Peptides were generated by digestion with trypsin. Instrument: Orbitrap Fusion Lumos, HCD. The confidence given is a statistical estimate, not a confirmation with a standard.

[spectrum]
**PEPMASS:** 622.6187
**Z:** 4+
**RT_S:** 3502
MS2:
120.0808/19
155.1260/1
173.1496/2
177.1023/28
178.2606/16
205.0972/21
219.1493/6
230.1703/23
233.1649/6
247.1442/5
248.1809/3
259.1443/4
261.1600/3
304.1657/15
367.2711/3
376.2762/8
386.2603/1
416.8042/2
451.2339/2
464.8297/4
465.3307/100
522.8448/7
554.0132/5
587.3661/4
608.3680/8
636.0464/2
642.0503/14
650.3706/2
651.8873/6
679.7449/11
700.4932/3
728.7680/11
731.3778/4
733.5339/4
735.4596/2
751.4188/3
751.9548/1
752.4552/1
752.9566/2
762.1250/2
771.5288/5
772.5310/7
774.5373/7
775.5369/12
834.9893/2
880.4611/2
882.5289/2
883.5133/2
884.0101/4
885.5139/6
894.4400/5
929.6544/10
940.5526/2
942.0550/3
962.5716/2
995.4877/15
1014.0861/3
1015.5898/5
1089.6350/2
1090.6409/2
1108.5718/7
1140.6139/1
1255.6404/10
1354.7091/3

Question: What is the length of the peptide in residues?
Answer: 15 amino acid residues.

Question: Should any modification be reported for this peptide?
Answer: Yes, the peptide has a TMT 6/10/11-plex tag on K8, a TMT 6/10/11-plex tag on K14 and a TMT 6/10/11-plex tag on K15.

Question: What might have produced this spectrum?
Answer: GFVFITYK[+229.1629]EEDPVK[+229.1629]K[+229.1629]
Posterior probability: 99%

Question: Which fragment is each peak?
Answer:
y4 2+: 465.3307
a2: 177.1023
tag ion: 230.1703
b2: 205.0972
F immonium: 120.0808
b3: 304.1657
y10 3+: 642.0503
y11 3+: 679.7449
y12 3+: 728.7680
y4: 929.6544
y1: 376.2762
y9 3+: 608.3680
y5 2+: 522.8448
internal FI-CO: 233.1649
internal FV-CO: 219.1493
y7 2+: 651.8873
internal FV: 247.1442
y8 3+: 554.0132
internal K[+229.1629]EED: 731.3778
y2: 733.5339
y6 2+: 587.3661
y2 2+: 367.2711
internal TYK[+229.1629]E: 751.4188
internal FI: 261.1600
y10 2+: 962.5716
internal ITYK[+229.1629]: 735.4596
b4: 451.2339
y3 2+: 416.8042
internal YK[+229.1629]E: 650.3706

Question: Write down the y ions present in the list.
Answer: y1, y2, y3, y4, y5, y6, y7, y8, y9, y10, y11 and y12.

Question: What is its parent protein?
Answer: Heterogeneous nuclear ribonucleoprotein A/B (Hnrnpab, A0A8C2LKX7), residues 201 to 215 (shared; other genes: 1).